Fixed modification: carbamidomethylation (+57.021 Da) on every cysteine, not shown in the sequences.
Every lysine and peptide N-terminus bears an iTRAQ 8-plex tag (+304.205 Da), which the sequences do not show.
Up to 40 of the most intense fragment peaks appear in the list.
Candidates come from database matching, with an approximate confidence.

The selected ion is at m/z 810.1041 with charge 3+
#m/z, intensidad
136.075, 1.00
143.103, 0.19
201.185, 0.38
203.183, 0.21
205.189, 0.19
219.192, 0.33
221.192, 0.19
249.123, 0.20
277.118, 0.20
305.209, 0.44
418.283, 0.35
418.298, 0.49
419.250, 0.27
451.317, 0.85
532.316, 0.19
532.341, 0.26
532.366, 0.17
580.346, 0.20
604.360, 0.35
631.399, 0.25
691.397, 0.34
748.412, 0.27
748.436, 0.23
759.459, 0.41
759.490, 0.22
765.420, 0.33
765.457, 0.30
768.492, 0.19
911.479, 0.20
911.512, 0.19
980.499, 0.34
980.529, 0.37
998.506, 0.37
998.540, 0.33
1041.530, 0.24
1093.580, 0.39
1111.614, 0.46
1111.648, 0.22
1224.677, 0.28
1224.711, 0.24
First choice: LWSGYSLLYFEGQEK, probability 99%
Mods: only the fixed ones
Chemical formula: C101[13C]14H170N24[15N]2O31
Calculated monoisotopic mass: 2427.2936 Da
Error: -1.3 ppm
Intensity explained: 44%
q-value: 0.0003
Taxon: Felis catus
Precursor neutral mass: 2427.290 Da
Order not shown by the fragments: W2-S3, Y9-E14
Labelled peaks: Y immonium at 136.075 | internal FE-CO at 249.123 | internal FE at 277.118 | b1 at 418.298 | y1 at 451.317 | b3 at 691.397 | y4-NH3 at 748.412 | b4 at 748.436 | b5 at 911.479 | b6-H2O at 980.529 | b6 at 998.540 | b7-H2O at 1093.580 | b7 at 1111.614 | b8 at 1224.677

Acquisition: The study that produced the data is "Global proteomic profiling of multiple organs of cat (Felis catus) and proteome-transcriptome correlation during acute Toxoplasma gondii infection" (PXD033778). Biological source: Felis catus. Sample conditions: time: 7 days post-infection. The proteins underwent trypsin digestion. Instrument used: TripleTOF 5600.